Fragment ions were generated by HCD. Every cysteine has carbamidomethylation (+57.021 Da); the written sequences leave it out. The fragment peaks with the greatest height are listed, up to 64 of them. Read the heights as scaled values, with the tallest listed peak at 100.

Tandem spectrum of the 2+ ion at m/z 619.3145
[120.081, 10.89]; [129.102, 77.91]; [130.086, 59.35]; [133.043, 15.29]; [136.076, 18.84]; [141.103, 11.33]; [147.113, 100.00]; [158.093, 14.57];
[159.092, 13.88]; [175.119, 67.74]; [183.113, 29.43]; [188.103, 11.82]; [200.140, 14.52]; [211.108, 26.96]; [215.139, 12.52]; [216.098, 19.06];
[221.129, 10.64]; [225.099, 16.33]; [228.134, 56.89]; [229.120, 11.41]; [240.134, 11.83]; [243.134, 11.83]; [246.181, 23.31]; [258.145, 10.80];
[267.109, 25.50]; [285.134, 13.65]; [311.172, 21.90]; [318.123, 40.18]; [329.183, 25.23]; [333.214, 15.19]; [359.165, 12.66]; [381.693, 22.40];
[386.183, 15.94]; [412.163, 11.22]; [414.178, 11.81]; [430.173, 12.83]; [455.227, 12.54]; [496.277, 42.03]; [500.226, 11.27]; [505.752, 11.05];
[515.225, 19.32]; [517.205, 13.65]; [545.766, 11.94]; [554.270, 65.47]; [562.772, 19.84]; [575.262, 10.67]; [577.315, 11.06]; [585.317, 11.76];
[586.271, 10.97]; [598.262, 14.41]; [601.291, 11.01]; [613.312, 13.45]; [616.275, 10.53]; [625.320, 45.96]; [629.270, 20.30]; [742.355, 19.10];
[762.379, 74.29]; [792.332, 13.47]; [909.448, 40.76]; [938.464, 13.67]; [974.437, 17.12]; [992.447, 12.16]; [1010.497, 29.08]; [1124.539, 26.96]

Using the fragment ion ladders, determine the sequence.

Precursor at m/z 619.3145 and 2+, hence neutral mass 1236.614 Da.

y ladder (C-terminus first), start = water + proton (19.018):
y1 147.113: +128.095 = K
y2 246.181: +99.068 = V
y3 333.214: +87.033 = S
y4 496.277: +163.063 = Y
y5 625.320: +129.043 = maybe E
y6 762.379: +137.059 = H
y7 909.448: +147.069 = F
y8 1010.497: +101.049 = T
y9 1124.539: +114.042 = N
Delta mass, final y ion to intact peptide (MH+): 113.08 = L/I

Starting from a proton (1.007), the b series reads from the N-terminus:
b2 228.134: +227.127 = possibly A + R, or L/I + N, or Q + V (order not shown)
b3 329.183: +101.049 = T
b5 613.312: +284.129 = possibly F + H (order not shown)
b6 742.355: +129.043 = maybe E
b8 992.447: +250.092 = possibly S + Y (order not shown)
The last b ion falls 227.16 short of MH+ minus water, which corresponds to possibly K + V (order not shown)

From these steps alone: LNTFH(129.043 Da)YSVK. Leu and Ile weigh the same, so both are written L.

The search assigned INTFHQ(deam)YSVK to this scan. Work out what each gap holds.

Q(deam) accounts for the 129.043 gap (calc. 129.043).
Its calculated mass is 1236.614 Da, and the precursor gives 1236.614.

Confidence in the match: high
Assigned peaks: 120.08 = Imm-F, 129.10 = y1-18, 130.09 = y1-17, 136.08 = Imm-Y, 147.11 = y1, 188.10 = internal-NT-28, 200.14 = a2, 211.11 = b2-17, 216.10 = internal-NT, 228.13 = b2, 246.18 = y2, 267.11 = internal-HQ(deam), 285.13 = internal-FH, 311.17 = b3-18, 329.18 = b3, 333.21 = y3, 381.69 = y6(2+), 386.18 = internal-TFH, 414.18 = internal-FHQ(deam), 430.17 = internal-HQ(deam)Y, 455.23 = y7(2+), 496.28 = y4, 500.23 = internal-NTFH, 505.75 = y8(2+), 515.23 = internal-TFHQ(deam), 517.21 = internal-HQ(deam)YS, 562.77 = y9(2+), 585.32 = a5, 613.31 = b5, 625.32 = y5, 742.36 = b6, 762.38 = y6, 909.45 = y7, 974.44 = b8-18, 992.45 = b8, 1010.50 = y8, 1124.54 = y9